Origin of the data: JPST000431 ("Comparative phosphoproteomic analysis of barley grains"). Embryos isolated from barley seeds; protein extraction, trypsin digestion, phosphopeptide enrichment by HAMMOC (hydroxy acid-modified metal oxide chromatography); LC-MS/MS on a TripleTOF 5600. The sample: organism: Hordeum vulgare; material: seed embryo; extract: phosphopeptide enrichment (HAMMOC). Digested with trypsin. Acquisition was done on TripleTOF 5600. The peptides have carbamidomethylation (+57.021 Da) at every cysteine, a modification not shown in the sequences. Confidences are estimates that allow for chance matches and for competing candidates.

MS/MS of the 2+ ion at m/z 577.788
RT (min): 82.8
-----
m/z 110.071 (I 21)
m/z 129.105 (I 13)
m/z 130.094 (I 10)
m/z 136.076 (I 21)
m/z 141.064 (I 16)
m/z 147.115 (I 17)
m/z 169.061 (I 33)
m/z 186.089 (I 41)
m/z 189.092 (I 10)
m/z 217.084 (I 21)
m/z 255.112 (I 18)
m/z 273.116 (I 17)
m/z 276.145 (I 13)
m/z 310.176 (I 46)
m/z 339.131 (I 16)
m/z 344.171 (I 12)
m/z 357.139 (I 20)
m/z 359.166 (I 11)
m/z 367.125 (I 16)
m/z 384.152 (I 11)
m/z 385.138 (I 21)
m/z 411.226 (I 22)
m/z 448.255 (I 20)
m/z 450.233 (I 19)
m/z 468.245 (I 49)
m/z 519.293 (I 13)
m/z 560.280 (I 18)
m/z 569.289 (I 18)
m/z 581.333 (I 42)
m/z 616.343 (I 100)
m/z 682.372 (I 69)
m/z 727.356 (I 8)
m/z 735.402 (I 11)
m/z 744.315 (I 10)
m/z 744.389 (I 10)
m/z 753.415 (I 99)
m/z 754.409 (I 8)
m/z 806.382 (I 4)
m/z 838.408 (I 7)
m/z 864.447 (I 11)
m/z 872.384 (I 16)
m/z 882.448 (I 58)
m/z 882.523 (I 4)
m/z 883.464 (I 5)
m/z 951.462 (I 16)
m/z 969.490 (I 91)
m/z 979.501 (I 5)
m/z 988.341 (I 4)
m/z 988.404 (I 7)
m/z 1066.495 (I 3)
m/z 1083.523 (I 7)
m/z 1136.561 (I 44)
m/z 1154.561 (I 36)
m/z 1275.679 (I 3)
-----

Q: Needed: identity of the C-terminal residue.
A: Lysine, written K.

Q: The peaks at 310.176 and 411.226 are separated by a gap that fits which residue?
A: Taking the difference yields 101.050, in agreement with threonine (T), residue mass 101.048.

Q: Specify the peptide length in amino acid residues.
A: Number of residues: 11.

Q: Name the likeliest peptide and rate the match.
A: ANSEATLGTYK
ID confidence: almost certain, 99%

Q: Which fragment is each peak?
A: Imm-Y 136.076, y(1) 147.115, b(2)-NH3 169.061, b(2) 186.089, internal SE 217.084, b(3)-H2O 255.112, b(3) 273.116, y(2) 310.176, b(4)-H2O 384.152, b(4)-NH3 385.138, y(3) 411.226, y(4)-H2O 450.233, y(4) 468.245, y(5) 581.333, y(6) 682.372, y(7)-H2O 735.402, y(7) 753.415, y(8)-H2O 864.447, y(8) 882.448, y(9)-H2O 951.462, y(9) 969.490, y(10)-NH3 1066.495, y(10) 1083.523

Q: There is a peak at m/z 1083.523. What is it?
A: m/z 1083.523 corresponds to y(10), i.e. the last 10 residues (NSEATLGTYK), charge 1+.

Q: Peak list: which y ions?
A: y1, y2, y3, y4, y5, y6, y7, y8, y9 and y10.

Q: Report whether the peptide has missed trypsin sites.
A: No missed cleavages.

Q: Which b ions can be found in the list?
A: b2 and b3.